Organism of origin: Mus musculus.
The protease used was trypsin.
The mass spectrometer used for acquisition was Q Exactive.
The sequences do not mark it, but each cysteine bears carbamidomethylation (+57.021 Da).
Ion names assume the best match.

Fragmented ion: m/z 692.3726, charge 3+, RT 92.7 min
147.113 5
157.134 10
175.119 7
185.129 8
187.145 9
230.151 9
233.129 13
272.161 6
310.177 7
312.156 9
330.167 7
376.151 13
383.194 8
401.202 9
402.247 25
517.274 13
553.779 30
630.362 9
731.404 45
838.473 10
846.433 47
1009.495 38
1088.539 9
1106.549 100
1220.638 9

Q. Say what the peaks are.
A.
175.119  y1 +R
402.247  y3 +QV
517.274  y4 +D
630.362  y5 +L
731.404  y6 +T
846.433  y7 +D
1009.495  y8 +Y
1106.549  y9 +P
553.779  y9++
185.129  b2 +AL
272.161  b3 +S
401.202  b4 +E
1088.539  y9-H2O
383.194  b4-H2O
838.473  b9-H2O
157.134  a2
312.156  internal-LSE-H2O
330.167  internal-LSE
376.151  internal-PYD

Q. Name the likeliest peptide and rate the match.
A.
- ALSEIAGITLPYDTLDQVR [confident]

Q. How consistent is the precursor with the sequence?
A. The m/z should be 692.3722 in theory, so the error is +0.6 ppm.